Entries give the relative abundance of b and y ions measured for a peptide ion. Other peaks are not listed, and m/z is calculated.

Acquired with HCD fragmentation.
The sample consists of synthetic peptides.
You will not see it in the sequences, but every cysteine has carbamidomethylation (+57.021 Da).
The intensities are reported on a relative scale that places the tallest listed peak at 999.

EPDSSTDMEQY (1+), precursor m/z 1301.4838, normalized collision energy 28
182.081 (89) "y_1"
310.140 (355) "y_2"
429.162 (89) "b_4"
439.182 (67) "y_3"
516.194 (133) "b_5"
570.223 (111) "y_4"
617.241 (178) "b_6"
732.268 (577) "b_7"
786.297 (178) "y_6"
863.309 (821) "b_8"
873.329 (89) "y_7"
960.362 (89) "y_8"
992.351 (999) "b_9"
1120.410 (599) "b_10"
1172.441 (133) "y_10"

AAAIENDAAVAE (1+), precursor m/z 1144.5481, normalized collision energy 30
214.119 (804) "b_3"
327.203 (620) "b_4"
456.245 (448) "b_5"
685.315 (907) "b_7"
756.352 (999) "b_8"
827.389 (735) "b_9"

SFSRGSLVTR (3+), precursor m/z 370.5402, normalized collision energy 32
175.119 (240) "y_1"
235.108 (30) "b_2"
276.167 (180) "y_2"
375.235 (190) "y_3"
394.741 (30) "y_7^2"
438.257 (999) "y_8^2"
488.319 (50) "y_4"
511.791 (280) "y_9^2"
535.262 (20) "b_5"
575.351 (30) "y_5"
622.294 (50) "b_6"
632.373 (170) "y_6"
735.378 (20) "b_7"

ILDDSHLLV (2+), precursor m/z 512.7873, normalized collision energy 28
118.086 (60) "y_1"
227.175 (380) "b_2"
231.170 (70) "y_2"
341.164 (50) "b_6^2"
342.202 (30) "b_3"
397.706 (120) "b_7^2"
454.248 (20) "b_8^2"
456.245 (30) "y_8^2"
481.313 (40) "y_4"
568.345 (90) "y_5"
681.320 (859) "b_6"
683.372 (90) "y_6"
794.404 (390) "b_7"
798.399 (999) "y_7"
907.488 (60) "b_8"
911.483 (539) "y_8"